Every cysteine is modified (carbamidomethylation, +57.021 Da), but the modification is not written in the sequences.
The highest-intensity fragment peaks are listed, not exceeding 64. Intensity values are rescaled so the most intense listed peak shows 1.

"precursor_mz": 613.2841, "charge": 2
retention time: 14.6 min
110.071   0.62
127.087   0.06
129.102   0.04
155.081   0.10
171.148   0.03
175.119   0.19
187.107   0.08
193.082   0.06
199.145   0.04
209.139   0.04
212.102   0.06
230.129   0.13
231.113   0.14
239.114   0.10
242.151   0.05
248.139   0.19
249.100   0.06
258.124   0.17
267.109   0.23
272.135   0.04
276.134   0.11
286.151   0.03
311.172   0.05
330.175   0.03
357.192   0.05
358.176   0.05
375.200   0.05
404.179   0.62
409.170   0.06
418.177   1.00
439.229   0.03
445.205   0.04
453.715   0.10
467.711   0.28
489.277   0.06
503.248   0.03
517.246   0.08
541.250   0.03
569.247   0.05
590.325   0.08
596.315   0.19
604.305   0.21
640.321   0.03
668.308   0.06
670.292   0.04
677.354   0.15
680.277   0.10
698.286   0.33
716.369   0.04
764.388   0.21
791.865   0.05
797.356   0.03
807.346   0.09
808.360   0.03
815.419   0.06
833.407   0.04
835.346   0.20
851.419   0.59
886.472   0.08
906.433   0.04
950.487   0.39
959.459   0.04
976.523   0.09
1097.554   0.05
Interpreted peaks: 110.071 imm. H, 193.082 y2+, 239.114 a2+, 249.100 b2-H2O+, 267.109 b2+, 409.170 b7-H2O++, 418.177 b7++, 467.711 b8++, 517.246 b9++, 670.292 a6+, 680.277 b6-H2O+, 698.286 b6+, 835.346 b7+, 959.459 y9+
Plausible peptides:
1. HETWSGHVVSS	99%
Elemental formula: C53H76N16O18 | Calculated mass: 1224.5523 Da | Bond coverage: 5 of 10 | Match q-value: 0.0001 | Protein: Calcium regulated heat stable protein 1 (CARHSP1, A0AAA9TBX6) | Residues: 154-164 | Organism: Bos taurus | Observed mass: 1224.554 Da | Order not shown by the fragments: H1-E2, T3-G6

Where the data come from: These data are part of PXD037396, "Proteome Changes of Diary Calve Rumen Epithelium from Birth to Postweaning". The sample was prepared from Bos taurus. Conditions of this sample: strain: Holstein; material: rumen epithelium. Protein cleavage by trypsin. Mass spectrometer Q Exactive HF, fragmentation HCD.